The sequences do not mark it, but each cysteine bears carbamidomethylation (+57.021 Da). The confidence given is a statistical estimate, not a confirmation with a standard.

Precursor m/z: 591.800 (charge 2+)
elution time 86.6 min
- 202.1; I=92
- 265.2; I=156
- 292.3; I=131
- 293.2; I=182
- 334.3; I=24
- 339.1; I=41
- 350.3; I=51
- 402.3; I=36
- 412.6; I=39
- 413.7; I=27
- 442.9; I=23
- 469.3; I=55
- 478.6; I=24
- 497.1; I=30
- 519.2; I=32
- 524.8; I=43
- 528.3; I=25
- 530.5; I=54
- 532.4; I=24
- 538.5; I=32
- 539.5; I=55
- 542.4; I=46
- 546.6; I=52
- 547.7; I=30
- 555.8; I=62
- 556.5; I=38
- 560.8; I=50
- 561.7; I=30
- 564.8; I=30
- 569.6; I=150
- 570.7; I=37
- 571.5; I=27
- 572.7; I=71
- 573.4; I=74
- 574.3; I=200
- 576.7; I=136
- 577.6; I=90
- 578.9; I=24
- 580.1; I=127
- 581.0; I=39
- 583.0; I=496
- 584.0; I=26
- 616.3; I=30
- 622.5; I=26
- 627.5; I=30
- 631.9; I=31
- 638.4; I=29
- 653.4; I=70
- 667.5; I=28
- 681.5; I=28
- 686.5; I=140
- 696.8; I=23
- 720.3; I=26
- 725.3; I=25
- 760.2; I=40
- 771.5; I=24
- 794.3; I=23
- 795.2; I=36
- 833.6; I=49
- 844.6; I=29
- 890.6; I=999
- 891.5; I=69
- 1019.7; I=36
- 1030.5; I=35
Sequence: YEGFFSLWK(+6.02) 99%
Modifications: a heavy SILAC label on K9
Formula: C54[13C]6H77N11O14
Monoisotopic mass: 1181.5853 Da
Bond coverage: 7 of 8
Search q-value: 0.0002
Source protein: Mitochondrial 2-oxoglutarate/malate carrier protein (Slc25a11, Q9CR62)
Location: 272-280
Species: Mus musculus
Fragment matches: 539.5 (y4+) | 686.5 (y5+ +F) | 833.6 (y6+ +F) | 890.6 (y7+ +G) | 1019.7 (y8+ +E) | 293.2 (b2+ +YE) | 350.3 (b3+ +G) | 844.6 (b7+) | 1030.5 (b8+ +W) | 265.2 (a2+) | 469.3 (a4+) | 583.0 (prec-H2O++) | 891.5 (y7+ 13C)

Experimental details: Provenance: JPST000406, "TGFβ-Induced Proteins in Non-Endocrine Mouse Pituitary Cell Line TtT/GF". Source species: Mus musculus. Sample conditions: strain: TtT/GF; material: cultured cells; silac mix: vehicle (light) and SB431542 TGFβ receptor I inhibitor (heavy); fraction: fraction 23. The peptides come from proteins digested with trypsin. Which instrument? LTQ Orbitrap. Fragment masses are of low resolution, good to about 0.5 m/z.